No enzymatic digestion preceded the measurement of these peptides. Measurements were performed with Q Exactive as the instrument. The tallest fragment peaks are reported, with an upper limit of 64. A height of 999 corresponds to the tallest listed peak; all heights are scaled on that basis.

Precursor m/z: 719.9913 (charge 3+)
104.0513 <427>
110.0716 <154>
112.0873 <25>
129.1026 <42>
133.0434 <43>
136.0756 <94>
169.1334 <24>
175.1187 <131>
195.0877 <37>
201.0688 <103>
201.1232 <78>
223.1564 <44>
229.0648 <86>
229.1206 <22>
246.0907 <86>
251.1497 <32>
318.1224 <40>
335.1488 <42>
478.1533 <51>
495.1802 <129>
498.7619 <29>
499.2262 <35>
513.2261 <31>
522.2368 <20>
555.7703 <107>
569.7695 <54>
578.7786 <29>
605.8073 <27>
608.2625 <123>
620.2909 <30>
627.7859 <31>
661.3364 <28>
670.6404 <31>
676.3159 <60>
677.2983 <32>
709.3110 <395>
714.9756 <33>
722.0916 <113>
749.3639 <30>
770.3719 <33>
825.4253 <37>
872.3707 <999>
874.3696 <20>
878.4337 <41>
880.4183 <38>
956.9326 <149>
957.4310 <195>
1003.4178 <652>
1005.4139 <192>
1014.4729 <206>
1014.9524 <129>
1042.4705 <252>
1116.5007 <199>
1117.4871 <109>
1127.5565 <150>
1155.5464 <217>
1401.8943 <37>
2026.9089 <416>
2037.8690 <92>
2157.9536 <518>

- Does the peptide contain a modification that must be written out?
  Yes, as follows: carbamidomethylation on C5, carbamidomethylation on C15 and carbamidomethylation on C16.

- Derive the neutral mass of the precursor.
  2156.952 Da, i.e. (m/z − 1.00728) × 3.

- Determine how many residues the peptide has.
  Residue count: 17.

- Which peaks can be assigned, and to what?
  104.0513 (imm. M) | 110.0716 (imm. H) | 112.0873 (imm. R-17) | 133.0434 (imm. C(cam)) | 136.0756 (imm. Y) | 175.1187 (y1) | 195.0877 (int GH) | 223.1564 (int HL-28) | 229.0648 (b2-17) | 246.0907 (b2) | 251.1497 (int HL) | 318.1224 (y2-17) | 335.1488 (y2) | 478.1533 (y3-17) | 495.1802 (y3) | 513.2261 (b9-17^2) | 569.7695 (b10-17^2) | 608.2625 (y4) | 709.3110 (y5) | 872.3707 (y6) | 956.9326 (y15^2) | 957.4310 (y15^2 isotope) | 1003.4178 (y7) | 1014.4729 (a9) | 1042.4705 (b9) | 1116.5007 (y8) | 1127.5565 (a10) | 1155.5464 (b10) | 2026.9089 (y16) | 2157.9536 (parent)

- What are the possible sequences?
  MNGTC[+57.0215]RKGHLMYTLC[+57.0215]C[+57.0215]R [99%]